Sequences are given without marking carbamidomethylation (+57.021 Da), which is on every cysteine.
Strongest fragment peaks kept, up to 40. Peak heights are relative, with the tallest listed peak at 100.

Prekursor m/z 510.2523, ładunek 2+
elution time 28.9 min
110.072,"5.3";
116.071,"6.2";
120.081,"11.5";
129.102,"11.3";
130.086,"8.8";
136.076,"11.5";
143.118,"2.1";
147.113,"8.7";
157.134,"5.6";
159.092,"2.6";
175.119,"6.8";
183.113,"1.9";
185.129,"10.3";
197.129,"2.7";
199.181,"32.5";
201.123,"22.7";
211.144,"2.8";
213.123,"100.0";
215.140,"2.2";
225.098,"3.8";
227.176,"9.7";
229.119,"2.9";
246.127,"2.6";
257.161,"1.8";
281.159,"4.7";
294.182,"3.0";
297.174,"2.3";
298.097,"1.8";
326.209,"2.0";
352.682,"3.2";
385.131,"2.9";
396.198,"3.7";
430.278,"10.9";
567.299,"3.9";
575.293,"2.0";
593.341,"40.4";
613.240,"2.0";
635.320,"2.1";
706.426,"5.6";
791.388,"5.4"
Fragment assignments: imm(H) 110.072; imm(F) 120.081; y1-H2O 129.102; y1-NH3 130.086; y1 147.113; a2 201.123; b2 229.119; y2 294.182; y5^2 352.682; int(SHC) 385.131; y6^2 396.198; y4 567.299; b5 613.240; y6 791.388
Sequence: DLSHCLFK [very strong]
Modified residues: only the fixed ones; Formula: C45H70N12O13S; Mass error: -0.5 ppm; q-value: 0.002; Source protein: Galectin-3-binding protein A (LOC106613533, A0A1S3T456); Position in protein: 102-109; Species: Salmo salar; Precursor neutral mass: 1018.490 Da; Order taken from the database: D1-L2

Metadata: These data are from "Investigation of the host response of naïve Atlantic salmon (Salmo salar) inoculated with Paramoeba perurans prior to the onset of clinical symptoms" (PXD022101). Sample source (organism): Salmo salar. Naive Atlantic salmon were challenged with the amoeba Paramoeba perurans, the cause of amoebic gill disease, and gill and serum were sampled from unchallenged controls and at 2, 3, 4, 7, 9, 11 and 14 days post-inoculation (four fish per timepoint). Label-free proteomics compared each timepoint with naive controls to characterise the early host immune response. This deposit holds serum runs only. Sample details: material: blood serum. The enzyme used for digestion was trypsin. How were the spectra acquired? On Q Exactive, using HCD.